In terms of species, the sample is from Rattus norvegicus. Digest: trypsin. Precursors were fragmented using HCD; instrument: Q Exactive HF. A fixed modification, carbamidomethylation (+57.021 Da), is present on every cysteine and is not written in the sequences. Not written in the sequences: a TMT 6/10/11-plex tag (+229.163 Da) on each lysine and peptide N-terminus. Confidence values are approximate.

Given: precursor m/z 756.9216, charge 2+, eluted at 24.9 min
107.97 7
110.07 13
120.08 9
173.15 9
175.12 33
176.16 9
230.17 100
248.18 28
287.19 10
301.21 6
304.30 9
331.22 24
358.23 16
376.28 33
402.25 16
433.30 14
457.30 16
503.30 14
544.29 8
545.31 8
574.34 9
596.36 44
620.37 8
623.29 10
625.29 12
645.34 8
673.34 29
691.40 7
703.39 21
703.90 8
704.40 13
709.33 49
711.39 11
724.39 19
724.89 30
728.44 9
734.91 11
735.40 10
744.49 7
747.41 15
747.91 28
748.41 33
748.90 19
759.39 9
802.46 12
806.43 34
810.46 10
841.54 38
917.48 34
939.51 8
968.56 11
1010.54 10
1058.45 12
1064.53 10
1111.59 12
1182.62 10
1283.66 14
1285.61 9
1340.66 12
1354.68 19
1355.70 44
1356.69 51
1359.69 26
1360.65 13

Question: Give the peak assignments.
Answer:
m/z 376.28: y1 +K
m/z 433.30: y2 +G
m/z 596.36: y3 +Y
m/z 711.39: y4 +D
m/z 810.46: y5 +V
m/z 939.51: y6 +E
m/z 1010.54: y7 +A
m/z 1111.59: y8 +T
m/z 1182.62: y9 +A
m/z 331.22: b1 +T
m/z 402.25: b2 +A
m/z 503.30: b3 +T
m/z 574.34: b4 +A
m/z 703.39: b5 +E
m/z 802.46: b6 +V
m/z 917.48: b7 +D
m/z 747.91: prec-18^2
m/z 748.41: prec-17^2
m/z 230.17: whole tag

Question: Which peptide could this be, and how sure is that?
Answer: TATAEVDYGK, secure, 99%